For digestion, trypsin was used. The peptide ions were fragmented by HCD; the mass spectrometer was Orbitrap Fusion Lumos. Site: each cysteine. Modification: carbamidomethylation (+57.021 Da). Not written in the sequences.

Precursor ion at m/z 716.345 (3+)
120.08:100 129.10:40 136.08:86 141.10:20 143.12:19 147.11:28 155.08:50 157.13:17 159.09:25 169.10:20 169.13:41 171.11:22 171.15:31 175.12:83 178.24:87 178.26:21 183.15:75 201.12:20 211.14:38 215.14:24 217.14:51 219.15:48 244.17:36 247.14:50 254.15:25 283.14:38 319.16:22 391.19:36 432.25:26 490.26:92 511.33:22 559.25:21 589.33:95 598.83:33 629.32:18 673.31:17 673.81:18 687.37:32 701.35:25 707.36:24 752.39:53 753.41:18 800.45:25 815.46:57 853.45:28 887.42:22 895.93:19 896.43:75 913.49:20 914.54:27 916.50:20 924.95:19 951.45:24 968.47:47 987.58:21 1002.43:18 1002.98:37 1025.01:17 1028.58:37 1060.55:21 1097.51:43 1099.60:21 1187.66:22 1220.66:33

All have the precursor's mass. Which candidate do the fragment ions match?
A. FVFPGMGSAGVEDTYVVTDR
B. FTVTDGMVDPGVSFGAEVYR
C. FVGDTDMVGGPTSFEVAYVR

The answer is FVFPGMGSAGVEDTYVVTDR, option A.

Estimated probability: 99%
Peak annotations:
  175.12 y1
  391.19 y3
  490.26 y4
  589.33 y5
  752.39 y6
  853.45 y7
  968.47 y8
  1097.51 y9
  247.14 b2
  219.15 a2
  120.08 imm(F)
  136.08 imm(Y)